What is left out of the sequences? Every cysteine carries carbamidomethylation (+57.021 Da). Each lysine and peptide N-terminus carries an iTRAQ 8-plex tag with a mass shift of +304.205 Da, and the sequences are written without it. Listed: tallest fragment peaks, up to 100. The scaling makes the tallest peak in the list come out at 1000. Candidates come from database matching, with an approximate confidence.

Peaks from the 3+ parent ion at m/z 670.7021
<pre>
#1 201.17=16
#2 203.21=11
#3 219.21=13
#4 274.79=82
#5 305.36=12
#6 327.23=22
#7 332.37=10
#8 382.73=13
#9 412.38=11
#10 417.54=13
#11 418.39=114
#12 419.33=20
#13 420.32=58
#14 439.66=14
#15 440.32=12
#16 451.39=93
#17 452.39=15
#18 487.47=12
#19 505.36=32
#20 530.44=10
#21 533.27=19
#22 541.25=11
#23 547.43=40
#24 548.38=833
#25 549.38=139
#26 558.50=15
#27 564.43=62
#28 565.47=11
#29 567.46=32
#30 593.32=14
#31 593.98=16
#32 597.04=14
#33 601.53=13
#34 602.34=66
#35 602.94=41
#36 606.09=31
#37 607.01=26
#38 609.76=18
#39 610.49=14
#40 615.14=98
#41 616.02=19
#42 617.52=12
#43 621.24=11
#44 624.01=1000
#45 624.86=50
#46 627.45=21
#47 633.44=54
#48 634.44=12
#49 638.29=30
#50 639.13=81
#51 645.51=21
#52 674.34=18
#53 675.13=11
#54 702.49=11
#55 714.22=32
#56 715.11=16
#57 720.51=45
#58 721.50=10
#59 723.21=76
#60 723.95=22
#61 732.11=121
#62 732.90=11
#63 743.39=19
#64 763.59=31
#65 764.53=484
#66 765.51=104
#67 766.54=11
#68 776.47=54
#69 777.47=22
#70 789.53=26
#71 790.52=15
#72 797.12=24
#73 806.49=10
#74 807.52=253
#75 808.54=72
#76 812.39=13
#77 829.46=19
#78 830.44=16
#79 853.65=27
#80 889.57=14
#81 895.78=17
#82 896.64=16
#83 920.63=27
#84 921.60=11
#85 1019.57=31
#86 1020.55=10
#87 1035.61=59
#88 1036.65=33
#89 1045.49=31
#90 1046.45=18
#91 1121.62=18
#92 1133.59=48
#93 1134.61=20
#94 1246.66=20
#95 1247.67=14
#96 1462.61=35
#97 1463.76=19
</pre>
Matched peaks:
274.79: y2^2
418.39: b1
419.33: b1 isotope
451.39: y1
452.39: y1 isotope
505.36: b2
548.38: y2
549.38: y2 isotope
567.46: b8^2
602.34: y8^2
615.14: b9-H2O^2
624.01: b9^2
633.44: b3
634.44: b3 isotope
645.51: y3-H2O
720.51: b4
721.50: b4 isotope
732.11: b11^2
764.53: y4
765.51: y4 isotope
789.53: b5-H2O
790.52: b5-H2O isotope
797.12: y12^2
807.52: b5
808.54: b5 isotope
1019.57: b7
1020.55: b7 isotope
1133.59: b8
1134.61: b8 isotope
Possible sequences:
#1 LSQSSPDNITDPK (prob. 99%)
Mods: only the fixed ones | Calculated mass: 2009.0891 Da | Precursor mass error: -2.3 ppm | Explained intensity: 71% | Precursor neutral mass: 2009.084 Da

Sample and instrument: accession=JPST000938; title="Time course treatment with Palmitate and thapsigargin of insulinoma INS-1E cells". The sample derives from Rattus rattus. Digestion enzyme: trypsin. Run on LTQ Orbitrap Velos, fragmented with CID. Fragment tolerance: 0.5 m/z.